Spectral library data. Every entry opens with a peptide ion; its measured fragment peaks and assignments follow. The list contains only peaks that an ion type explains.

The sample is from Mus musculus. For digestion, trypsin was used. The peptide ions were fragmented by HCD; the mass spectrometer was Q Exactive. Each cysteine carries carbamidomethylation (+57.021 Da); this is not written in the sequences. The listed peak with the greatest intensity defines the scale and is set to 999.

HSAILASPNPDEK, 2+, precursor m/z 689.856
102.055 37 imm. E
110.071 999 imm. H
129.102 159 y1-H2O
130.086 82 y1-NH3
147.113 189 y1
197.103 97 a2
207.087 45 b2-H2O
212.102 65 internal PN
213.086 77 internal PD
225.098 759 b2
258.145 135 y2-H2O
276.156 158 y2
278.125 62 b3-H2O
296.135 209 b3
342.128 52 internal PDE
373.173 42 y3-H2O
381.222 102 a4
391.210 38 b4-H2O
409.220 280 b4
424.183 32 internal PNPD
470.222 33 y4-H2O
488.236 294 y4
522.304 134 b5
593.337 85 b6
602.280 40 y5
680.377 131 b7
680.847 314 precursor-H2O++
699.332 250 y6
786.360 119 y7
857.399 238 y8
891.456 67 b9
970.487 233 y9
1083.554 102 y10
1103.532 38 b11
1154.613 197 y11
1232.576 56 b12
1241.630 162 y12
Estimated confidence: confident, 99%